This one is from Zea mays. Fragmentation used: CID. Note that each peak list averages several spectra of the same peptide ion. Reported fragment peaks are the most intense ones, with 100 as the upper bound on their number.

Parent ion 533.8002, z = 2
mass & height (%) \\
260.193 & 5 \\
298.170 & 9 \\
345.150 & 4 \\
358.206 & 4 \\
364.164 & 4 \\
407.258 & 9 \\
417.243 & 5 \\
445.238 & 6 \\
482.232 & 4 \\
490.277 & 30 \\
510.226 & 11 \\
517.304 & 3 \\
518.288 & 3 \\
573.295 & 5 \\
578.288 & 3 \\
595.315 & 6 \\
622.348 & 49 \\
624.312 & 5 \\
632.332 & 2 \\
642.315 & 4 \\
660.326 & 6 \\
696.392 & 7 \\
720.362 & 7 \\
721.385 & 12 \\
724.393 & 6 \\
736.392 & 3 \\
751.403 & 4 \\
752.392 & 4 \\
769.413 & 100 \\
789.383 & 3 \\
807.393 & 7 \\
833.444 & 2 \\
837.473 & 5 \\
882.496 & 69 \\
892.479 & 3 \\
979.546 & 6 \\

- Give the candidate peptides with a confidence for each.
  SPLFSQFIK
Chance of being right: 0.99
Lower-ranked matches: nothing close

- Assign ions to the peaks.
  260.193 -> y2, 298.170 -> b3, 358.206 -> internal PLF, 407.258 -> y3, 417.243 -> a4, 445.238 -> b4, 490.277 -> y8(2+), 510.226 -> internal FSQF, 517.304 -> y4-18, 518.288 -> y4-17, 573.295 -> internal PLFSQ, 622.348 -> y5, 632.332 -> a6, 642.315 -> b6-18, 660.326 -> b6, 720.362 -> internal PLFSQF, 751.403 -> y6-18, 752.392 -> y6-17, 769.413 -> y6, 789.383 -> b7-18, 807.393 -> b7, 882.496 -> y7, 979.546 -> y8